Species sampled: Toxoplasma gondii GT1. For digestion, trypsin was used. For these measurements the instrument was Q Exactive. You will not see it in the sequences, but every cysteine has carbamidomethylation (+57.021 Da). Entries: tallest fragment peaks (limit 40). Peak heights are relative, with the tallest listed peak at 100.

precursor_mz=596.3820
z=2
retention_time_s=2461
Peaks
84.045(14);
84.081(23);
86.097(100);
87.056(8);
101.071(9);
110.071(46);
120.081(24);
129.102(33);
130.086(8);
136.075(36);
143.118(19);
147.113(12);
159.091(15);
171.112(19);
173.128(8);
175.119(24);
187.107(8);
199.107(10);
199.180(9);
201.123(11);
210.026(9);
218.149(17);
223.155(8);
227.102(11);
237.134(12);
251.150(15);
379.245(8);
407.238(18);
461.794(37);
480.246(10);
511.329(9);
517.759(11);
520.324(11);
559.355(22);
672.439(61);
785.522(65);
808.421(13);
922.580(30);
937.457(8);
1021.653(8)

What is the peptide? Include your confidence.
AVVHLLASILR
How sure: 99%

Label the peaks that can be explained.
86.097 is immonium L/I, 110.071 is immonium H, 143.118 is a2, 171.112 is b2, 173.128 is internal-SI-CO, 175.119 is y1, 201.123 is internal-SI, 223.155 is internal-HL-CO, 237.134 is internal-VH, 251.150 is internal-HL, 379.245 is a4, 407.238 is b4, 461.794 is y8++, 511.329 is y9++, 520.324 is b5, 559.355 is y5, 672.439 is y6, 785.522 is y7, 922.580 is y8, 1021.653 is y9

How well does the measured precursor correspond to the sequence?
The m/z should be 596.3822 in theory, so the error is -0.4 ppm.